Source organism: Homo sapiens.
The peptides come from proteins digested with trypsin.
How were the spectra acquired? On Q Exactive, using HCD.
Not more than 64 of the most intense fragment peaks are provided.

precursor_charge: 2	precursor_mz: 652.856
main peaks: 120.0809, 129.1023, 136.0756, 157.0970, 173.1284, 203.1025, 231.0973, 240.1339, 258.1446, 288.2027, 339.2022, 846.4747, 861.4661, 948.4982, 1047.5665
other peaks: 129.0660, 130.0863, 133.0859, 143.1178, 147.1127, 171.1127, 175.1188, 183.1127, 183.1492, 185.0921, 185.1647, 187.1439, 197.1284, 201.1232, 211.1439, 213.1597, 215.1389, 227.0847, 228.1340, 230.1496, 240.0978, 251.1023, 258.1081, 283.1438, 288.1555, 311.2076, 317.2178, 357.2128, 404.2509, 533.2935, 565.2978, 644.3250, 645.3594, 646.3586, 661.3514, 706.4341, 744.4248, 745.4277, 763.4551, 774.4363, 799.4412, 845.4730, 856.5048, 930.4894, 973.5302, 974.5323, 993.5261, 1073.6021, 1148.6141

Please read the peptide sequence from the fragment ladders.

The neutral mass is 1303.697 Da for the 2+ precursor at m/z 652.856.

Reading from the C-terminal end, the y series starts at water plus a proton (19.018):
y1 147.1127: +128.0949 = K
y3 317.2178: +170.1051 = a mass that would fit A + V, or G + L/I
y4 404.2509: +87.0331 = S
y5 533.2935: +129.0426 = E
y6 661.3514: +128.0579 = Q
y7 774.4363: +113.0849 = L/I
y8 861.4661: +87.0298 = S
y9 948.4982: +87.0321 = S
y10 1047.5665: +99.0683 = V
y11 1148.6141: +101.0476 = T
What is left from the last y ion to MH+: 156.09 = a mass that would fit R, or G + V

b series | from N-terminus | start H+ (1.007):
b(n) 157.0970: +156.0897 = a mass that would fit R, or G + V
b(n) 258.1446: +101.0476 = T
b(n) 357.2128: +99.0682 = V

Putting the steps together: (156.0897 Da)TVSSLQES(170.1051 Da)K. This is not a full sequence. L stands for leucine or isoleucine, which have the same mass.

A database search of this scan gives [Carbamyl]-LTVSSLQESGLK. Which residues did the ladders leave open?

The gap of 156.0897 is [Carbamyl]-L, calculated 156.090.
The gap of 170.1051 is GL, calculated 170.106.
Total: 1303.698 Da calculated, 1303.697 Da from the precursor.

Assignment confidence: probable
Fragment ions: y1 +K 147.1127; y3 +GL 317.2178; y4 +S 404.2509; y5 +E 533.2935; y6 +Q 661.3514; y7 +L 774.4363; y8 +S 861.4661; y9 +S 948.4982; y10 +V 1047.5665; y11 +T 1148.6141; b1 +[Carbamyl]-L 157.0970; b2 +T 258.1446; b3 +V 357.2128; y1-NH3 130.0863; y6-NH3 644.3250; y9-H2O 930.4894; b2-H2O 240.1339; b3-H2O 339.2022; a1 129.1023; a2 230.1496; int GL-CO 143.1178; int GL 171.1127; int TV-CO 173.1284; int TV-H2O 183.1127; int TV 201.1232; int QE-H2O 240.0978; int QE 258.1081; int TVS 288.1555